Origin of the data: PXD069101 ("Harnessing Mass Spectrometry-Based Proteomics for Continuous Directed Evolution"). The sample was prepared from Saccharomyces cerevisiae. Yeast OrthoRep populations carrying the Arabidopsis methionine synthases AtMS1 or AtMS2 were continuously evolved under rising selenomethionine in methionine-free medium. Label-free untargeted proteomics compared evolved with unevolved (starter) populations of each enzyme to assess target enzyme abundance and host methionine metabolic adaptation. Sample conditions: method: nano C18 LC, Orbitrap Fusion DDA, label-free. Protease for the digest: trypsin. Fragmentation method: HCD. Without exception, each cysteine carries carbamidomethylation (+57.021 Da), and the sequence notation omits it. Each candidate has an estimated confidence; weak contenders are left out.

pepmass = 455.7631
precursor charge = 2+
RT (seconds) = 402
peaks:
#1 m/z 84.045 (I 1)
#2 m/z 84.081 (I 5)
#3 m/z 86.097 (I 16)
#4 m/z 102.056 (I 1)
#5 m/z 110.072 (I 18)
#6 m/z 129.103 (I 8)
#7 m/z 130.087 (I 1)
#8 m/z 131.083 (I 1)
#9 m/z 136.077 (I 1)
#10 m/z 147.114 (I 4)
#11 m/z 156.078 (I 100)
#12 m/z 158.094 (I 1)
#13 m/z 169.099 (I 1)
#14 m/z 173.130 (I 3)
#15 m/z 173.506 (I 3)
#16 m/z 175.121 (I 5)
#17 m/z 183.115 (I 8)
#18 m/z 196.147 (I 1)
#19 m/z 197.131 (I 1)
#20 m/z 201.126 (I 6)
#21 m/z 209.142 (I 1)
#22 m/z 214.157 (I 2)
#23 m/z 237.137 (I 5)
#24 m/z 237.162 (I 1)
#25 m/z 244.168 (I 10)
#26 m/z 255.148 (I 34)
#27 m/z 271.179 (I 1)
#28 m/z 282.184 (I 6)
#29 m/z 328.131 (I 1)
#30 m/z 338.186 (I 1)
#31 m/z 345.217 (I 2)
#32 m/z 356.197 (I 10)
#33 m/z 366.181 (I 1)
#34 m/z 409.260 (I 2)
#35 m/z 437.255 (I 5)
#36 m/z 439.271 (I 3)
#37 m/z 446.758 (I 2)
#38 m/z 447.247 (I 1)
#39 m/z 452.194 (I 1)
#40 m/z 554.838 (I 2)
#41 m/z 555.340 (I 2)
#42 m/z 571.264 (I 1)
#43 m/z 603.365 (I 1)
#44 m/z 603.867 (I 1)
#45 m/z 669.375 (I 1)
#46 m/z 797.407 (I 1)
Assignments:
* 147.11 = y_1
* 669.38 = y_6
* 129.10 = y_1-H2O
* 130.09 = y_1-NH3
* 214.16 = a_2
* 446.76 = prec-H2O++
* 447.25 = prec-NH3++
* 84.05 = Q-NH3 immonium
* 84.08 = K-NH3 immonium
* 86.10 = L/I immonium
* 110.07 = H immonium
Matches:
* QLVHQGTK, 25%
Observed mass: 909.512 Da